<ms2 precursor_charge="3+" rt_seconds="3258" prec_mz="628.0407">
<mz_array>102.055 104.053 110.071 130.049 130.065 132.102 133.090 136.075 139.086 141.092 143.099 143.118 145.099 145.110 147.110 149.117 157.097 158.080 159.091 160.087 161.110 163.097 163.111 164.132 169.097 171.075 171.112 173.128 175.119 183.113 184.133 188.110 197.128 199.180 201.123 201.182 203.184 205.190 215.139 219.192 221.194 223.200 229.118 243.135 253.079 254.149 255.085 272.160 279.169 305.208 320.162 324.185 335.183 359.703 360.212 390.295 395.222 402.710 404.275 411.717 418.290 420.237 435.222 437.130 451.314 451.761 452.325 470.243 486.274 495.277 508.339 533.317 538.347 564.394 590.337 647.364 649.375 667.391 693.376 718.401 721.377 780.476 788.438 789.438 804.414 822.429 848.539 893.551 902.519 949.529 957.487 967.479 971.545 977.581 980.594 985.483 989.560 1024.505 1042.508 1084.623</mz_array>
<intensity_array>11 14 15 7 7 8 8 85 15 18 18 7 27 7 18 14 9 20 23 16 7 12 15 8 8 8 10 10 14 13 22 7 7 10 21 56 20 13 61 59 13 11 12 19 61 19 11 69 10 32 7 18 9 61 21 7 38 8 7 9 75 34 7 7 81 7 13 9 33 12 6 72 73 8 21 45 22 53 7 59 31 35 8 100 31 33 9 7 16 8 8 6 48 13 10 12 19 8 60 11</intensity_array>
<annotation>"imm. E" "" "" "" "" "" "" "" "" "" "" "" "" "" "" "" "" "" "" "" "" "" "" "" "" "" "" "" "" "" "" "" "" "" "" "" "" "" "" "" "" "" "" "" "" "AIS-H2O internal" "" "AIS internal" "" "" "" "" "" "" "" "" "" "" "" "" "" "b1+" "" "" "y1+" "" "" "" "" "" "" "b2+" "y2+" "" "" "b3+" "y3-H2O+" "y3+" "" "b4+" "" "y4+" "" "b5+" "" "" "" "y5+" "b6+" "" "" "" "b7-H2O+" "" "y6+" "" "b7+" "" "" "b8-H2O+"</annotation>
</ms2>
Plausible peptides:
1) [iTRAQ8plex]-DINAAISLLESK[iTRAQ8plex] (confidence 99%)
PTMs: an iTRAQ 8-plex tag on the N-terminus and an iTRAQ 8-plex tag on K12 | Monoisotopic mass: 1881.1033 Da | Mass error: -1.6 ppm | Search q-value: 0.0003 | Neutral mass: 1881.100 Da | Order taken from the database: none

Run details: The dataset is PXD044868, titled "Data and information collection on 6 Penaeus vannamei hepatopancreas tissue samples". Sample origin: Penaeus vannamei. Sample details: material: hepatopancreas; treatment: white spot syndrome virus infection; time: 12 h post infection. Digestion: trypsin. Measurements were performed with Q Exactive HF as the instrument.